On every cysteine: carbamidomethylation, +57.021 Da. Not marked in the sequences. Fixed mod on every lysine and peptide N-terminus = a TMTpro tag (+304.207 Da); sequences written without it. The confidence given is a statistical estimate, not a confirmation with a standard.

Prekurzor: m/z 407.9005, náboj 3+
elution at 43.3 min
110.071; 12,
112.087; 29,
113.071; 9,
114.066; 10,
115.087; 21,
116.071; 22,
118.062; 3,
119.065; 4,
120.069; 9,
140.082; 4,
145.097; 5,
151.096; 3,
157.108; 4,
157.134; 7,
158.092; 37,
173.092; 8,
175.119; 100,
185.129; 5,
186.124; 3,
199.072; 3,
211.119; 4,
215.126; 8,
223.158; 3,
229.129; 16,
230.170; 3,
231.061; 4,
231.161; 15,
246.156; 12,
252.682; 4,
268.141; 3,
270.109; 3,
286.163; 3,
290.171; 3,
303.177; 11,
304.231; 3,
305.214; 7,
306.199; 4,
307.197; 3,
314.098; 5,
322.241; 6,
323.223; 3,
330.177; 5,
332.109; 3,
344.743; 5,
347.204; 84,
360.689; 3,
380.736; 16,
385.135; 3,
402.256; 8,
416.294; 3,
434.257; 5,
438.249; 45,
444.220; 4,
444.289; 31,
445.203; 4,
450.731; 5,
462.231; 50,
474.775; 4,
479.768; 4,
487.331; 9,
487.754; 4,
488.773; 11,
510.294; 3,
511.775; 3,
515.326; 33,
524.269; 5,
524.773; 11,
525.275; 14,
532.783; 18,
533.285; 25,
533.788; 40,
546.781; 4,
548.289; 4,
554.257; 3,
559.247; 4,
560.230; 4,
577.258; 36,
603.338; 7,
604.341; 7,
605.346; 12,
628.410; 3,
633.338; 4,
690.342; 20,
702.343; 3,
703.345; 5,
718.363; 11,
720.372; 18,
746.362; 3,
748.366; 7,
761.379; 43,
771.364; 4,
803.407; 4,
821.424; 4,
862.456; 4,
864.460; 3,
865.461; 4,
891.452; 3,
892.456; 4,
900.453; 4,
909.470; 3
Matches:
- RALDDTAR (99%)
Modifications: only the fixed ones; Formula: C44[13C]7H89N15[15N]2O17; Precursor mass error: -0.1 ppm; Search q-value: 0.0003; Protein match: Lamin-B1 (LMNB1, P20700); Species: Homo sapiens; Precursor neutral mass: 1220.680 Da; Order not fixed by the main ion series: none
Assigned peaks: [(112.09, "imm R-NH3"), (145.10, "internal TA-CO"), (157.11, "y(1)-H2O"), (157.13, "internal AL-CO"), (158.09, "y(1)-NH3"), (173.09, "internal TA"), (175.12, "y(1)"), (185.13, "internal AL"), (229.13, "y(2)-NH3"), (231.06, "internal DD"), (231.16, "b(1)^2+"), (246.16, "y(2)"), (305.21, "intact tag"), (314.10, "internal DDT-H2O"), (323.22, "b(3)^2+"), (330.18, "y(3)-NH3"), (332.11, "internal DDT"), (347.20, "y(3)"), (380.74, "b(4)^2+"), (438.25, "b(5)^2+"), (444.22, "y(4)-H2O"), (445.20, "y(4)-NH3"), (462.23, "y(4)"), (479.77, "b(6)-H2O^2+"), (488.77, "b(6)^2+"), (515.33, "b(2)-NH3"), (559.25, "y(5)-H2O"), (560.23, "y(5)-NH3"), (577.26, "y(5)"), (628.41, "b(3)-NH3"), (690.34, "y(6)"), (761.38, "y(7)")]

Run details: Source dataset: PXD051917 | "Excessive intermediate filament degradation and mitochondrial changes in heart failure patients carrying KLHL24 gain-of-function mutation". In terms of species, the sample is from Homo sapiens. Digestion protease: trypsin. Acquisition details: instrument Orbitrap Exploris 480, fragmentation HCD.